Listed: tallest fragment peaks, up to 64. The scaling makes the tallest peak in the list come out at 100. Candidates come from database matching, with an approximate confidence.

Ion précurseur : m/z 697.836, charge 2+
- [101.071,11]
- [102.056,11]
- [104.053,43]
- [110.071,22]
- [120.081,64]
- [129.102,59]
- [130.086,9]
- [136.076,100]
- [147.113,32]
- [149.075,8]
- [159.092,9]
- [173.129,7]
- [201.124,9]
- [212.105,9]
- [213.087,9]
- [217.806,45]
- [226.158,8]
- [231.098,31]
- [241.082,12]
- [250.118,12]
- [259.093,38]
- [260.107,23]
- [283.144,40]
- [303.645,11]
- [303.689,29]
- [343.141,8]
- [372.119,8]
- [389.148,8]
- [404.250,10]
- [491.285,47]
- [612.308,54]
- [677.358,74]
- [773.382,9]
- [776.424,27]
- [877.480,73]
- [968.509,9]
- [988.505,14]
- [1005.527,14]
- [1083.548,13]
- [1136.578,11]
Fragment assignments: 147.113 [y1] | 404.250 [y4] | 491.285 [y5] | 677.358 [y6] | 776.424 [y7] | 877.480 [y8] | 1005.527 [y9] | 1136.578 [y10] | 259.093 [b2] | 129.102 [y1-H2O] | 130.086 [y1-NH3] | 988.505 [y9-NH3] | 241.082 [b2-H2O] | 372.119 [b3-H2O] | 102.056 [a1] | 231.098 [a2] | 173.129 [int. TV-CO] | 201.124 [int. TV] | 260.107 [int. MQ] | 389.148 [int. EMQ] | 101.071 [imm Q] | 104.053 [imm M] | 159.092 [imm W]
First choice: EEMQTVWSSGIK, confident, 99%
Molecular formula: C60H95N15O21S | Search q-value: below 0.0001 | Taxon: Streptococcus mutans

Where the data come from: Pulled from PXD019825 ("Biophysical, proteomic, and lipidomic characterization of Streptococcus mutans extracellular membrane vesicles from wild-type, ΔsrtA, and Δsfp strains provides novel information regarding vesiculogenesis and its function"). Sample: Streptococcus mutans serotype C. Conditions of this sample: material: cytoplasmic membrane; medium: Terleckyj defined medium; genotype: wild type. Digestion of the proteins employed trypsin. Measurements were performed with Q Exactive HF as the instrument.